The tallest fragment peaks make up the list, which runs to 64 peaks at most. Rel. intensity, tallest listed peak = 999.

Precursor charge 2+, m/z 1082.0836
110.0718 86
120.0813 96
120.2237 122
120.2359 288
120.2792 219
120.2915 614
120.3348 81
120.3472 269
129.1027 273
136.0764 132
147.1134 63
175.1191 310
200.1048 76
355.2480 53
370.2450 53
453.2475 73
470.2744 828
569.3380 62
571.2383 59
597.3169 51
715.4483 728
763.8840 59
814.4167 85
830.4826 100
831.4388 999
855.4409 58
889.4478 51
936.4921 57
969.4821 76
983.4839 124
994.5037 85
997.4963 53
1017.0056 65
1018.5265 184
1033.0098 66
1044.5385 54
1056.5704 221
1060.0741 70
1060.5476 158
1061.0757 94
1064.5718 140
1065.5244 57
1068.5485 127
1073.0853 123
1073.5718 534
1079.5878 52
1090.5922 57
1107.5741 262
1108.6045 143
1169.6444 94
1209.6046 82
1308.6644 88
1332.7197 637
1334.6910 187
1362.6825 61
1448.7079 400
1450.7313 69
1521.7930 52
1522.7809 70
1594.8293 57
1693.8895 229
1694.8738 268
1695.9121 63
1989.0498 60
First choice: RVVDVFDYLPEDTQVLVR, probability 99%
Modifications: none
Error: +7.2 ppm
Intensity explained: 58%
Bonds covered: 9 of 17
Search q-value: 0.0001
Protein match: GTP cyclohydrolase MptA (mptA, Q6M183)
Precursor neutral mass: 2162.153 Da
Peak assignments: 175.1191 -> y1 | 715.4483 -> y6 | 830.4826 -> y7 | 1056.5704 -> y9 | 1169.6444 -> y10 | 1332.7197 -> y11 | 1594.8293 -> y13 | 1693.8895 -> y14 | 355.2480 -> b3 | 470.2744 -> b4 | 569.3380 -> b5 | 831.4388 -> b7 | 994.5037 -> b8 | 1107.5741 -> b9 | 1448.7079 -> b12 | 1989.0498 -> b17 | 370.2450 -> y3-NH3 | 453.2475 -> b4-NH3 | 814.4167 -> b7-NH3 | 936.4921 -> b16-H2O++ | 1079.5878 -> a9 | 1073.0853 -> parent-H2O++ | 1073.5718 -> parent-NH3++ | 571.2383 -> int(PEDTQ) | 120.0813 -> F immonium | 136.0764 -> Y immonium

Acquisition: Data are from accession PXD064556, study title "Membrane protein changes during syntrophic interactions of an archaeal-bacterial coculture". The study's record names Nitratidesulfovibrio vulgaris str. Hildenborough and Methanococcus maripaludis S2. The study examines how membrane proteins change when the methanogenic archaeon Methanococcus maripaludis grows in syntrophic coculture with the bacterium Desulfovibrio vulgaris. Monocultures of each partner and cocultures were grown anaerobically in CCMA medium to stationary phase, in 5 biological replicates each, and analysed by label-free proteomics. Experimental condition: treatment: monoculture; material: whole cells; medium: CCMA medium, anaerobic, 37 °C; time: stationary phase. Protein digestion was performed with trypsin. For these measurements the instrument was Orbitrap Exploris 480 and fragmentation was done by HCD.